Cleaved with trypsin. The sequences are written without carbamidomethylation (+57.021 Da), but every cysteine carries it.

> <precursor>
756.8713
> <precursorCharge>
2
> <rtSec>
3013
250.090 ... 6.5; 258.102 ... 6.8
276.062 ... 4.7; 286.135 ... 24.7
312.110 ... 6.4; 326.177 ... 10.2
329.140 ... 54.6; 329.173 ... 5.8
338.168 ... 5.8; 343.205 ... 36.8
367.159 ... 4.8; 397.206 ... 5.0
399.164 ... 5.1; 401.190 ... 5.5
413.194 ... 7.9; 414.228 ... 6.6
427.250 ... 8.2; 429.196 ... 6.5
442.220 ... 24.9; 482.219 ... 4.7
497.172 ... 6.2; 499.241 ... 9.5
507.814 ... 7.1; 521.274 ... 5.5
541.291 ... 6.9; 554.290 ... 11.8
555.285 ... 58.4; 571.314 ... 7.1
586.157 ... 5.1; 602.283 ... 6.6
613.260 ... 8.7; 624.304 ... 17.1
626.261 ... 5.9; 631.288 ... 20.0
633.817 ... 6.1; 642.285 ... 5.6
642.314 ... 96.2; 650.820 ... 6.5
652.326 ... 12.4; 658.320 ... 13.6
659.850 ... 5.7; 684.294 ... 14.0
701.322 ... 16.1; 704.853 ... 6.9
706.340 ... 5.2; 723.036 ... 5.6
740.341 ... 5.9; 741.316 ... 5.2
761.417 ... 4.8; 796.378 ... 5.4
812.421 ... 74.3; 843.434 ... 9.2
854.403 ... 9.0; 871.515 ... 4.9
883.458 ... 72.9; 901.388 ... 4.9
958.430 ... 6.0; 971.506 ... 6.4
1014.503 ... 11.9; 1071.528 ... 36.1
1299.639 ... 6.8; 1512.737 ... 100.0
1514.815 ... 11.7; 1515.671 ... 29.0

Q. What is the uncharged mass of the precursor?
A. Take the m/z, subtract 1.00728, multiply what remains by 2, and you get 1511.728 Da.

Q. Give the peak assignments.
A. 343.205 (y3); 555.285 (y5); 642.314 (y6); 812.421 (y8); 883.458 (y9); 1014.503 (y10); 1071.528 (y11); 1299.639 (y13); 329.140 (b3); 442.220 (b4); 701.322 (b7); 326.177 (y3-NH3); 624.304 (y6-H2O); 499.241 (y10-NH3^2); 482.219 (b5-NH3); 613.260 (b6-NH3); 684.294 (b7-NH3); 740.341 (b8-H2O); 741.316 (b8-NH3); 854.403 (b9-NH3); 1512.737 (precursor)

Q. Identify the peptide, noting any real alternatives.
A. NVDLGMAGLSPDPAR (prob. 99%)

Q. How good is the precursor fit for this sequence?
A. Against the calculated m/z of 756.8774, the error is -8.0 ppm.

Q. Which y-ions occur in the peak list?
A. y3, y5, y6, y8, y9, y10, y11 and y13.

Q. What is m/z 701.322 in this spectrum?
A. The ion b7 accounts for m/z 701.322: the first 7 residues (NVDLGMA), charge 1+.

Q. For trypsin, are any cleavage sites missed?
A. None present.